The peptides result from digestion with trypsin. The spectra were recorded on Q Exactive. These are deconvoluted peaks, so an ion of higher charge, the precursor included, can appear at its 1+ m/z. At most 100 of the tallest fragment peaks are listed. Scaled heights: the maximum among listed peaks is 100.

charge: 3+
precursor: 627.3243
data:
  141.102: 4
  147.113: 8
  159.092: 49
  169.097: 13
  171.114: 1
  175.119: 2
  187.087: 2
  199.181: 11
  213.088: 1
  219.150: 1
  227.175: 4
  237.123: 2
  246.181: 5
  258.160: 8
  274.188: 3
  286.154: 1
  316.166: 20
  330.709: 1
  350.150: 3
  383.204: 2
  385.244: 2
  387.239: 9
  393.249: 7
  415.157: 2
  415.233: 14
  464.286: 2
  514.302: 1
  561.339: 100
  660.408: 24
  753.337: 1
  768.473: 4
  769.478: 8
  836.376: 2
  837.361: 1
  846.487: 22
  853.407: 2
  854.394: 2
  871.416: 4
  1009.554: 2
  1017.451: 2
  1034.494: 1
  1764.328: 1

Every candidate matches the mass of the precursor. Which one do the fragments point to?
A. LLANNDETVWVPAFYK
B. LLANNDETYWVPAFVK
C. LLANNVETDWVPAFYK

Which one? B, LLANNDETYWVPAFVK.

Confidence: 0.99
Fragment matches: 141.102 = internal PA-CO, 147.113 = y1, 159.092 = Imm-W, 169.097 = internal PA, 199.181 = a2, 227.175 = b2, 246.181 = y2, 258.160 = internal WV-CO, 286.154 = internal WV, 316.166 = internal PAF, 330.709 = y6++, 350.150 = internal YW, 393.249 = y3, 415.157 = internal ANND, 415.233 = y7-NH3++, 464.286 = y4, 561.339 = y5, 660.408 = y6, 753.337 = b7-NH3, 846.487 = y7, 853.407 = b8-H2O, 854.394 = b8-NH3, 871.416 = b8, 1009.554 = y8, 1017.451 = b9-NH3